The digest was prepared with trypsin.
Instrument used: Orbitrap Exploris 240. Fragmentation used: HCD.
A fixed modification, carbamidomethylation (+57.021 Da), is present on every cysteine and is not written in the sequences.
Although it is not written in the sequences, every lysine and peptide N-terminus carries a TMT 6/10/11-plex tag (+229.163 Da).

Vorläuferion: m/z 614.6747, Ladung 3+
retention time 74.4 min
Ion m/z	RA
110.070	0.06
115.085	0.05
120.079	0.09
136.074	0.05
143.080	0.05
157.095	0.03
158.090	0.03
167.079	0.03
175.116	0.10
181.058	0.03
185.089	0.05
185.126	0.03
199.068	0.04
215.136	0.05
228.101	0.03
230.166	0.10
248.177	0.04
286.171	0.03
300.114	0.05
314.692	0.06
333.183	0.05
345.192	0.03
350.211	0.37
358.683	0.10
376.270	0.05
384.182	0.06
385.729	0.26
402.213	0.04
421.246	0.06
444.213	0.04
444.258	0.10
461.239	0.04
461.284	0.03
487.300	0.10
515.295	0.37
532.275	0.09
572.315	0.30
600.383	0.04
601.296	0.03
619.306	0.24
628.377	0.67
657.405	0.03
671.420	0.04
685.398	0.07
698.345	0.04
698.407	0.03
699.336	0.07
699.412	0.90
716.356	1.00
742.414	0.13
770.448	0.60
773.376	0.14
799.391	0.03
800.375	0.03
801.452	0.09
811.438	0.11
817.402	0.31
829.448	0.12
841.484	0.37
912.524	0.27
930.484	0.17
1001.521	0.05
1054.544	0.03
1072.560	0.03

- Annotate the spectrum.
  175.116 -> y1; 333.183 -> y3; 461.239 -> y4; 532.275 -> y5; 619.306 -> y6; 716.356 -> y7; 358.683 -> y7^2; 817.402 -> y8; 930.484 -> y9; 1001.521 -> y10; 1072.560 -> y11; 345.192 -> b1; 402.213 -> b2; 515.295 -> b3; 628.377 -> b4; 699.412 -> b5; 770.448 -> b6; 841.484 -> b7; 912.524 -> b8; 158.090 -> y1-NH3; 444.213 -> y4-NH3; 601.296 -> y6-H2O; 698.345 -> y7-H2O; 699.336 -> y7-NH3; 799.391 -> y8-H2O; 800.375 -> y8-NH3; 1054.544 -> y11-H2O; 487.300 -> a3; 600.383 -> a4; 671.420 -> a5; 115.085 -> internal AA-CO; 143.080 -> internal AA; 157.095 -> internal PS-CO; 167.079 -> internal PS-H2O; 185.089 -> internal PS; 185.126 -> internal LA; 215.136 -> internal LT; 286.171 -> internal ALT; 384.182 -> internal PSAQ; 230.166 -> intact tag

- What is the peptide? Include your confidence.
  DGLLAAAALTPSAQGTR (99%)

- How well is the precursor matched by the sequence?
  Using the theoretical m/z of 614.6809, one obtains an error of -10.1 ppm.